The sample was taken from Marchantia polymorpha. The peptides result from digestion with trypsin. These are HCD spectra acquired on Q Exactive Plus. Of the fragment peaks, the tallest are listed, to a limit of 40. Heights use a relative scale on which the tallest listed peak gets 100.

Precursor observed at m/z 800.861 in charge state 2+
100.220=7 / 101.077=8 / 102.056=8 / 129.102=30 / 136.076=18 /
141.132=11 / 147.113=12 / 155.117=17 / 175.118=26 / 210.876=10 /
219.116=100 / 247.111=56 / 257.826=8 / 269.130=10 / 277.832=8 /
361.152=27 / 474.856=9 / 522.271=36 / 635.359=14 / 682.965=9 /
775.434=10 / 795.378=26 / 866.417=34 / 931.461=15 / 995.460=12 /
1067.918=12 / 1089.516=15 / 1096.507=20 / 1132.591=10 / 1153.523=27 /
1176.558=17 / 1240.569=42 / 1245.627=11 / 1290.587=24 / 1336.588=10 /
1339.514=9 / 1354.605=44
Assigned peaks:
ion	m/z
y1+	175.118
y4+	522.271
y5+	635.359
y6+	795.378
y7+	866.417
y8+	995.460
y9+	1096.507
y10+	1153.523
y11+	1240.569
y12+	1354.605
b2+	247.111
b3+	361.152
y8-CH4SO+	931.461
y11-CH4SO+	1176.558
y12-H2O+	1336.588
a2+	219.116
immonium E	102.056
Proposed sequence: M[Oxidation]VNSGTEAC[Carbamidomethyl]LSM[Oxidation]LR
Estimated confidence: almost certain
Modified residues: oxidation on M1, carbamidomethylation on C9 and oxidation on M12
Chemical formula: C62H109N19O24S3
Calculated monoisotopic mass: 1599.7055 Da
Bonds covered: 10 of 13
Protein: glutamate-1-semialdehyde 2,1-aminomutase (MARPO_0094s0038, A0A2R6WG96)
Organism: Marchantia polymorpha